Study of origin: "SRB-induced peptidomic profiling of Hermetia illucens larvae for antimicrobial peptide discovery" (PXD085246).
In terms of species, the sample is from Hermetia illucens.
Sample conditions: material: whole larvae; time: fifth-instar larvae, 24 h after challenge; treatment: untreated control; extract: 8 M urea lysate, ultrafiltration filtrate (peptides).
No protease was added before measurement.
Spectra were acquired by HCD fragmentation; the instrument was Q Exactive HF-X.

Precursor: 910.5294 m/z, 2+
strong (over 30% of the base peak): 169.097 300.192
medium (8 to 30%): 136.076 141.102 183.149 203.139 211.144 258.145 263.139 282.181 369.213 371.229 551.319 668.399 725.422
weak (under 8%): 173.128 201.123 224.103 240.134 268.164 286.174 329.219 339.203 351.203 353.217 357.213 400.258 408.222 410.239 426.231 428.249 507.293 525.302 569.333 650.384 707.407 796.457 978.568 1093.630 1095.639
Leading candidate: SLGVAPGLTSIVGPSLAPAI (near certain)
Modified residues: none; Theoretical neutral mass: 1819.0455 Da; Explained intensity: 82%; Protein: Uncharacterized protein (HERILL_LOCUS3992, A0A7R8YPL2); Protein positions: 26-45; Neutral mass: 1819.044 Da; Order not fixed by the main ion series: S1-L2, G7-T9, S10-V12, P14-L16, A19-I20
Assigned peaks:
| m/z | ion |
|---|---|
| 141.102 | int AP-CO |
| 169.097 | int AP |
| 173.128 | a2 |
| 201.123 | b2 |
| 203.139 | y2 |
| 240.134 | b3-H2O |
| 258.145 | b3 |
| 268.164 | int VAP |
| 282.181 | y3-H2O |
| 300.192 | y3 |
| 329.219 | a4 |
| 339.203 | b4-H2O |
| 353.217 | y4-H2O |
| 357.213 | b4 |
| 369.213 | int PGLT |
| 371.229 | y4 |
| 400.258 | a5 |
| 410.239 | b5-H2O |
| 428.249 | b5 |
| 507.293 | b6-H2O |
| 525.302 | b6 |
| 569.333 | int PGLTSI |
| 650.384 | y7-H2O |
| 668.399 | y7 |
| 707.407 | y8-H2O |
| 725.422 | y8 |
| 796.457 | b9 |
| 978.568 | b11-H2O |
| 1095.639 | b12 |